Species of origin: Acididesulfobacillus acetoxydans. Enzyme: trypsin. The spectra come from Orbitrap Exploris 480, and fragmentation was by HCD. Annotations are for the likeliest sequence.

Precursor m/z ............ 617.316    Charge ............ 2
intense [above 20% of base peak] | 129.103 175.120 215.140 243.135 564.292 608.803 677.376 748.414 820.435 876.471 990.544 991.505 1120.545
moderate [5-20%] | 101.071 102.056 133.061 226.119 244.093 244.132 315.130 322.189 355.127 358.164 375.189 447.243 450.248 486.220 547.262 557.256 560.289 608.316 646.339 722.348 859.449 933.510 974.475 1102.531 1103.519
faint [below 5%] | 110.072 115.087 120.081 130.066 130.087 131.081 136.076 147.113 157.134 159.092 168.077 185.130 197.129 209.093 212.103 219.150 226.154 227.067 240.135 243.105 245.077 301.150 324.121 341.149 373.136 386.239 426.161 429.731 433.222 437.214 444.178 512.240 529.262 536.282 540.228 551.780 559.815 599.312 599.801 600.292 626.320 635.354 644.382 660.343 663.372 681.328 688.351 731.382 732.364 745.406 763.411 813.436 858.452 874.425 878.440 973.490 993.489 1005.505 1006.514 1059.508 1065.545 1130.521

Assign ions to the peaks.
ion	m/z
immonium Q	101.071
immonium E	102.056
immonium F	120.081
internal AL-CO	157.134
y1	175.120
internal AL	185.130
a2	215.140
internal ED-H2O	227.067
b2	243.135
internal DQ	244.093
internal ED	245.077
internal DQA	315.130
y2	322.189
internal EDQ-H2O	355.127
b3	358.164
internal EDQ	373.136
y3-NH3	433.222
y3	450.248
b4	486.220
a5	529.262
b5-NH3	540.228
y4-NH3	547.262
b5	557.256
y4	564.292
p-H2O²⁺	608.316
p-NH3²⁺	608.803
y5-NH3	660.343
y5	677.376
y6-NH3	731.382
y6	748.414
y7-NH3	859.449
y7	876.471
y8-H2O	973.490
y8-NH3	974.475
y8	991.505
b9	1059.508
y9-H2O	1102.531
y9-NH3	1103.519
y9	1120.545

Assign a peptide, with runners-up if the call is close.
LEDQALNQFR (0.99)
Looks chimeric with: DKGIGQVVFDR (2+, m/z 617.34): b2 244.132, b3 301.150, y3 437.214, y4 536.282, y5 635.354, y6 763.411, y7 820.435, y9 990.544